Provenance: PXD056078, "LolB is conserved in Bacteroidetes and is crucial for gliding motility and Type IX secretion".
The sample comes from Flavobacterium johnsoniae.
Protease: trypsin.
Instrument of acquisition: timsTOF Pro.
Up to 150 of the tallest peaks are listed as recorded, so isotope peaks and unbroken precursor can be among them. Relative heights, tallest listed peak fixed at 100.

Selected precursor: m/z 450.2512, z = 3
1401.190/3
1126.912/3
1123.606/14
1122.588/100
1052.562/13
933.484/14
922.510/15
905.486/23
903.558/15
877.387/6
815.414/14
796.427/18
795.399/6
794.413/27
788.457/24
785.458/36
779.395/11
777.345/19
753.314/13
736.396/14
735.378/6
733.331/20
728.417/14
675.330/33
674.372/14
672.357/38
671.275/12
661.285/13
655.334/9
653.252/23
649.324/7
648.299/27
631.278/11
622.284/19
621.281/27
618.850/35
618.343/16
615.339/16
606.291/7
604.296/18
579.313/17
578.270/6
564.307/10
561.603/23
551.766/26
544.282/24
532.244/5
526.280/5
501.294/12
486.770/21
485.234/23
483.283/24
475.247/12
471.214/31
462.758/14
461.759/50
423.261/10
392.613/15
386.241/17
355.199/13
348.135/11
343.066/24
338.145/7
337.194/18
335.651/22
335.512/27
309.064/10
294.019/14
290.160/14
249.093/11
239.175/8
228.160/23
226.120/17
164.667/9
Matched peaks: 338.145: int AEH | 355.199: int PEK | 386.241: y3-H2O+ | 461.759: y8++ | 483.283: y4-H2O+ | 501.294: y4+ | 526.280: y9++ | 564.307: b5+ | 615.339: y5+ | 618.343: y11++ | 655.334: y6-NH3+ | 672.357: y6+ | 785.458: y7+ | 905.486: y8-NH3+ | 922.510: y8+ | 1122.588: y10+
Best candidate: LLAEHLGNPEKK (90%)
Formula: C60H101N17O18
Mass error: -14.3 ppm
Explained intensity: 29%
Organism: Flavobacterium johnsoniae
Neutral mass: 1347.732 Da
Order not shown by the fragments: P9-K12